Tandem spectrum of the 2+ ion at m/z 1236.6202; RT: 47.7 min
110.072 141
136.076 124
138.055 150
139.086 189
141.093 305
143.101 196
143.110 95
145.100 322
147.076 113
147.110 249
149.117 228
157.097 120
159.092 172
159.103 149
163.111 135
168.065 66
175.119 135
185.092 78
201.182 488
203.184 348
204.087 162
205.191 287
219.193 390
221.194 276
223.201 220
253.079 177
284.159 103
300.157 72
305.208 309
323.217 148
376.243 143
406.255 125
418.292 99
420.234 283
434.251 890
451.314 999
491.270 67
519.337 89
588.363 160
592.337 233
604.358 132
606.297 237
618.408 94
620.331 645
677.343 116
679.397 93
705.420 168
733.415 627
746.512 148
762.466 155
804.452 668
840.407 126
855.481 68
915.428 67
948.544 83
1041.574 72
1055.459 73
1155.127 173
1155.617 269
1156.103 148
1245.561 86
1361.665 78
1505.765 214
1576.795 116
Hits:
- [iTRAQ8plex]-DADAYYNQWSVFQEK[iTRAQ8plex] (confidence 99%)
Modified residues: an iTRAQ 8-plex tag on the N-terminus and an iTRAQ 8-plex tag on K15
Mass error: +1.6 ppm
Share of listed intensity explained: 19%
Order taken from the database: Y6-Q8, S10-V11, F12-E14
Matched peaks:
110.072 141 ?
136.076 124 Y immonium
138.055 150 ?
139.086 189 ?
141.093 305 ?
143.101 196 ?
143.110 95 ?
145.100 322 ?
147.076 113 ?
147.110 249 ?
149.117 228 ?
157.097 120 ?
159.092 172 W immonium
159.103 149 ?
163.111 135 ?
168.065 66 ?
175.119 135 ?
185.092 78 ?
201.182 488 ?
203.184 348 ?
204.087 162 ?
205.191 287 ?
219.193 390 ?
221.194 276 ?
223.201 220 ?
253.079 177 ?
284.159 103 ?
300.157 72 ?
305.208 309 cleaved tag
323.217 148 ?
376.243 143 ?
406.255 125 ?
418.292 99 ?
420.234 283 b1
434.251 890 ?
451.314 999 y1
491.270 67 b2
519.337 89 ?
588.363 160 ?
592.337 233 ?
604.358 132 ?
606.297 237 b3
618.408 94 ?
620.331 645 ?
677.343 116 b4
679.397 93 ?
705.420 168 ?
733.415 627 ?
746.512 148 ?
762.466 155 ?
804.452 668 ?
840.407 126 b5
855.481 68 y4
915.428 67 ?
948.544 83 ?
1041.574 72 y6
1055.459 73 ?
1155.127 173 ?
1155.617 269 ?
1156.103 148 ?
1245.561 86 b8
1361.665 78 ?
1505.765 214 ?
1576.795 116 ?

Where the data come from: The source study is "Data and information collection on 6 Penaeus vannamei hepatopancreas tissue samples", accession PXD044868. The sample derives from Penaeus vannamei. Hepatopancreas protein extraction, iTRAQ labelling of pooled subgroups (3 per group), LC-MS/MS on a Q Exactive HF. The sample: material: hepatopancreas; treatment: white spot syndrome virus infection; time: 12 h post infection. Protein digestion was performed with trypsin. The experiment used Q Exactive HF as its mass spectrometer.